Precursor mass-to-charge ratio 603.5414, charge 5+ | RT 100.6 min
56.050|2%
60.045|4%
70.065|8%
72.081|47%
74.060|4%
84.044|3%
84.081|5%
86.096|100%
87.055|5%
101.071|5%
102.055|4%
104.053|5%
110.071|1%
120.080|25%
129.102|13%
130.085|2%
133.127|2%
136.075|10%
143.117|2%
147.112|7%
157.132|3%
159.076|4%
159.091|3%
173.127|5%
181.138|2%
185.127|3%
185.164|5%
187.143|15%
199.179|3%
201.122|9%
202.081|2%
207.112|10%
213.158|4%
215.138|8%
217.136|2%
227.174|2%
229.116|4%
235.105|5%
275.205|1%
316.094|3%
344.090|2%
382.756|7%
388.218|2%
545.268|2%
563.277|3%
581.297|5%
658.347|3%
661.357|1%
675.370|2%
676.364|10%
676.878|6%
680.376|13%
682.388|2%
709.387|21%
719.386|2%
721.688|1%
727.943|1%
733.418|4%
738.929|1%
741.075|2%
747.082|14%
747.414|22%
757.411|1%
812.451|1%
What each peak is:
imm. S	60.05
imm. V	72.08
y1(2+)	74.06
imm. E-18	84.04
imm. K-17	84.08
imm. L/I	86.10
imm. N	87.06
imm. E	102.06
imm. F	120.08
y1-18	129.10
y1-17	130.09
y1	147.11
int(LS-28)	173.13
int(IV-28)	185.16
a2	187.14
int(LL-28)	199.18
int(LS)	201.12
int(SN)	202.08
int(FS-28)	207.11
int(IV)	213.16
b2	215.14
int(LL)	227.17
int(EV)	229.12
int(FS)	235.11
y2	275.21
b5-18	545.27
b5	563.28
b6-18	658.35
b6	676.36
y19(3+)	680.38
y20(3+)	709.39
y13(2+)	738.93
y21(3+)	747.08
y21(3+)+i	747.41
b7-18	757.41
y14(2+)	812.45
Possible sequences:
  TLFSNIVLSGGSTLFKGFGDRLLSEVKK - fairly high
Source protein: Alpha-centractin (ACTR1A, P61163) | Taxon: Homo sapiens

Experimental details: The analysed material came from Homo sapiens. The study maps where in the cell proteins are degraded by the proteasome in U2OS osteosarcoma cells. It combines proteasome inhibitor treatment with SILAC quantitative proteomics and subcellular fractionation into nuclear, cytosolic, membrane and cytoskeletal compartments, followed by protein or peptide fractionation before LC-MS. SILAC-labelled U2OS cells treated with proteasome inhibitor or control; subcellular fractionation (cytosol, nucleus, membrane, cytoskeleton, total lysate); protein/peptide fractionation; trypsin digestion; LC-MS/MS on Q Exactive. Recorded for this sample: strain: U2OS; material: cells; method: SILAC labelling, Q Exactive. Proteolysis: trypsin. Frag. method: HCD.